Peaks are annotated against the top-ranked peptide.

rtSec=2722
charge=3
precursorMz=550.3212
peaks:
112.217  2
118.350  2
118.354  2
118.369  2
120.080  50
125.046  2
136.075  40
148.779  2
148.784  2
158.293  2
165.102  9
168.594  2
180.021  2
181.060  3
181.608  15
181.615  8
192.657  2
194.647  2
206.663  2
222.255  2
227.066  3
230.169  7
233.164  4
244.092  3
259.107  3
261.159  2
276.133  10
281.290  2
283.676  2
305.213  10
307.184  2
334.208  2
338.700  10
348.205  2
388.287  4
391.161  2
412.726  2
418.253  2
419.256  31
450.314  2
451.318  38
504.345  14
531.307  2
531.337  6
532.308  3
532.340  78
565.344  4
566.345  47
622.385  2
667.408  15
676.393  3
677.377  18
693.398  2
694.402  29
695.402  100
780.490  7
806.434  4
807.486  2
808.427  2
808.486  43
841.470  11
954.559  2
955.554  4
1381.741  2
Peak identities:
mz,ion
695.402,b3
532.340,b2
120.080,imm F
566.345,y2
808.486,b4
136.075,imm Y
451.318,y1
419.256,b1
694.402,y3
677.377,y3-NH3
667.408,a3
504.345,a2
841.470,y4
305.213,tag ion
338.700,y3-H2O++
276.133,internal FQ
780.490,a4
233.164,internal IF-CO
955.554,b5
676.393,y3-H2O
244.092,internal QD
954.559,y5
283.676,y2++
261.159,internal IF
412.726,y4-NH3++
391.161,internal FQD
Possible peptides: {"(tmtpro)-NLYIFQDK(tmtpro)": "almost certain"}
Modified residues: a TMTpro tag on the N-terminus and a TMTpro tag on K8
Formula: C65[13C]14H123N13[15N]4O20
Precursor mass error: -3.9 ppm
Explained intensity: 83%
Backbone bonds with an ion: 7 of 7
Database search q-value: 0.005
Cleavage: one end was not made by the enzyme

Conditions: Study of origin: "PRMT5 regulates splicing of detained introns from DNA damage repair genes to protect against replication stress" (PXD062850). Sample organism: Homo sapiens. Experimental condition: material: Merkel cell carcinoma cells. Digestion protease: trypsin. Spectra were recorded on Orbitrap Eclipse using HCD fragmentation.